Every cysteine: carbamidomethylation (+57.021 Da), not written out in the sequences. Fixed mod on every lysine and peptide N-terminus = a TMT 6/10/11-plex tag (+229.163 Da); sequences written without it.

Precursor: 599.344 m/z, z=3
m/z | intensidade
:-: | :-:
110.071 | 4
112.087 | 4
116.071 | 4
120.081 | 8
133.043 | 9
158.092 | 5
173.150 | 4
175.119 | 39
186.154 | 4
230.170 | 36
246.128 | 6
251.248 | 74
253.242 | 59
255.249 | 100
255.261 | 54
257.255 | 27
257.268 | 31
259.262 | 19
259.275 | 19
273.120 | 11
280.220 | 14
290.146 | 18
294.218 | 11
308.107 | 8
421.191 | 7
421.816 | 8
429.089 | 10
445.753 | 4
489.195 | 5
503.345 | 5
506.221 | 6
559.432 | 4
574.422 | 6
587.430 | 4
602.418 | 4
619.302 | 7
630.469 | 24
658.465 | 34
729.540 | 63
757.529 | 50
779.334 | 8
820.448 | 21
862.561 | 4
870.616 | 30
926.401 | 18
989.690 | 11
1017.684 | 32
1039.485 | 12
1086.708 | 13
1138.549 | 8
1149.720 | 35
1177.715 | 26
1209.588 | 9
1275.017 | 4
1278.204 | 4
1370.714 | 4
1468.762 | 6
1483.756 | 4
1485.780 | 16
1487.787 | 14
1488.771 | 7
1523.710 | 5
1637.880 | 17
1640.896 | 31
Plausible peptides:
* KAVLFCLSEDR 99%
Mods: only the fixed ones
Calculated mass: 1795.0068 Da
Intensity explained: 47%
Bond coverage: 9 of 10
Taxon: Cyprinodon variegatus
Order not fixed by the main ion series: S8-E9
Fragment assignments: 175.12 y1, 290.15 y2, 506.22 y4, 619.30 y5, 779.33 y6, 926.40 y7, 1039.49 y8, 1138.55 y9, 1209.59 y10, 587.43 b1, 294.22 b1++, 658.47 b2, 757.53 b3, 870.62 b4, 1017.68 b5, 1177.72 b6, 158.09 y1-NH3, 273.12 y2-NH3, 489.20 y4-NH3, 559.43 a1, 630.47 a2, 729.54 a3, 989.69 a5, 1149.72 a6, 421.19 internal LFC, 112.09 imm. R-NH3, 120.08 imm. F, 133.04 imm. C(cam), 230.17 tag ion

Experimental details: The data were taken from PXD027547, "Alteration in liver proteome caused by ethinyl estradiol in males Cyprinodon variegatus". The sample was taken from Cyprinodon variegatus. The digest was prepared with trypsin. The peptides were measured on LTQ Orbitrap Elite.